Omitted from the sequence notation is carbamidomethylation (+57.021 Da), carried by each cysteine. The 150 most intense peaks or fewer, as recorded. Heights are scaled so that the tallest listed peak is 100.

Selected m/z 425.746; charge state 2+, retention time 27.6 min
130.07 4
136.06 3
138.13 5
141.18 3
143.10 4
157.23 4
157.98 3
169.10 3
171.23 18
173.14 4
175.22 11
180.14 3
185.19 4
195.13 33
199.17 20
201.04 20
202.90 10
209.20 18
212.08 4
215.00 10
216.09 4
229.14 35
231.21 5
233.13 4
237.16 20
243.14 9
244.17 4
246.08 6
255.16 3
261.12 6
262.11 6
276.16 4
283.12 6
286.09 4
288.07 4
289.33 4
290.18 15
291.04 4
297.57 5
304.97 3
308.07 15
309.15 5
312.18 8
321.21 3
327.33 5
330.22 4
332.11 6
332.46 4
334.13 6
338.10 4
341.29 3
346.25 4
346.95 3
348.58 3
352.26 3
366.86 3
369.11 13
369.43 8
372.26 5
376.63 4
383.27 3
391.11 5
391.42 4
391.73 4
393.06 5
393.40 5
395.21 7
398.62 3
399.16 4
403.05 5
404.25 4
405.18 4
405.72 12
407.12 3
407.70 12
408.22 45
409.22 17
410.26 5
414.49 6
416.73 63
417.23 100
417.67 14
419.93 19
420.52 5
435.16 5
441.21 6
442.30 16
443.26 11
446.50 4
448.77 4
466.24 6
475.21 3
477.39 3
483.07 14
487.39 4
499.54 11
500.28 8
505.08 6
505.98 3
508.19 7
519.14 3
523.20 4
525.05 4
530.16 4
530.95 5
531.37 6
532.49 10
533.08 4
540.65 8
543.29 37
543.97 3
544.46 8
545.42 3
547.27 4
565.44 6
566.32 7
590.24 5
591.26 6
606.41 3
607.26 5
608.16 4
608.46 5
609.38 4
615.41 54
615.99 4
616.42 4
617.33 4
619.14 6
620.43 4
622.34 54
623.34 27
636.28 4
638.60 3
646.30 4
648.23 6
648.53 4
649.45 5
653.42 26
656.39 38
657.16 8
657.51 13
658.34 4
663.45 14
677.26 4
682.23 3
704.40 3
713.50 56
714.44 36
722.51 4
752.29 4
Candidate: HGLTPLGR, confident
Modifications: none; Chemical formula: C37H63N13O10; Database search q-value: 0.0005; Measured neutral mass: 849.477 Da; Order not fixed by the main ion series: P5-G7
Assignments:
175.22: y1
195.13: b2
290.18: b3-H2O
308.07: b3
417.23: parent-H2O²⁺
442.30: y4
543.29: y5
656.39: y6
713.50: y7

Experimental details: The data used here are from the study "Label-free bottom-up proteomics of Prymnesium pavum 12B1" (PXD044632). Origin (species): Prymnesium parvum. Proteins were proteolysed with trypsin. Instrument and fragmentation method: Orbitrap Fusion, CID. Fragment m/z values are accurate only to about 0.5.